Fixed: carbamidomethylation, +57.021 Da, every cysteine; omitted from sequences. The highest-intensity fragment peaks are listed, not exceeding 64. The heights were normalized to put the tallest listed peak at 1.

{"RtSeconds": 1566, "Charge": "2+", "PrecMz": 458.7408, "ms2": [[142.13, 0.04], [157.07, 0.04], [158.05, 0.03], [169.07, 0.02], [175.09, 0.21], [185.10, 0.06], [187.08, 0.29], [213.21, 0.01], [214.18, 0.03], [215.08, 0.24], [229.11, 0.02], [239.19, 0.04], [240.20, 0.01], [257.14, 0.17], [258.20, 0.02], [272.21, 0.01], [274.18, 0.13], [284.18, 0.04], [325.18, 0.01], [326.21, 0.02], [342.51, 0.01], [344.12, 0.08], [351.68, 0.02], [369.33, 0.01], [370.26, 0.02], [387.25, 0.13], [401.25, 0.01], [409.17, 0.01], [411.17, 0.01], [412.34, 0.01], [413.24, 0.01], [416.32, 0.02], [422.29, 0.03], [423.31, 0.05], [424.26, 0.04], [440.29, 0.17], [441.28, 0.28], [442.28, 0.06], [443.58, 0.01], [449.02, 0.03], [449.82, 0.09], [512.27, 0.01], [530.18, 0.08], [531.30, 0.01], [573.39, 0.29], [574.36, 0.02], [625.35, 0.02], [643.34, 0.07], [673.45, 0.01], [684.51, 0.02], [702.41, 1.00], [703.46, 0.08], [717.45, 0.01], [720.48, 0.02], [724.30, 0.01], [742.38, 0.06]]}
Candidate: DVEDAIVR
Conf.: 99%
Lower-ranked matches: n/a
Molecular formula: C38H65N11O15
Matched intensity: 83%
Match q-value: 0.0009
Protein match: DNA translocase FtsK (ftsK, P9WNA3)
Species: Mycobacterium tuberculosis
Measured neutral mass: 915.467 Da
What each peak is:
y1 +R	175.09
y2 +V	274.18
y3 +I	387.25
y5 +DA	573.39
y6 +E	702.41
y6^2+	351.68
b2 +DV	215.08
b3 +E	344.12
b5 +DA	530.18
b6 +I	643.34
b7 +V	742.38
y1-18	157.07
y2-17	257.14
y3-17	370.26
y4-18	440.29
y4-17	441.28
a2	187.08
prec-18^2+	449.82
y4-17 isotope	442.28
b5 isotope	531.30
y5 isotope	574.36
y6 isotope	703.46

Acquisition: Derived from Mycobacterium tuberculosis variant bovis BCG. Recorded for this sample: strain: BCG; material: membrane vesicles; extract: SDS-PAGE in-gel tryptic digest. Digestion protease: trypsin. Measured on LTQ Orbitrap Velos Pro. Expect fragment mass errors of up to 0.5 m/z.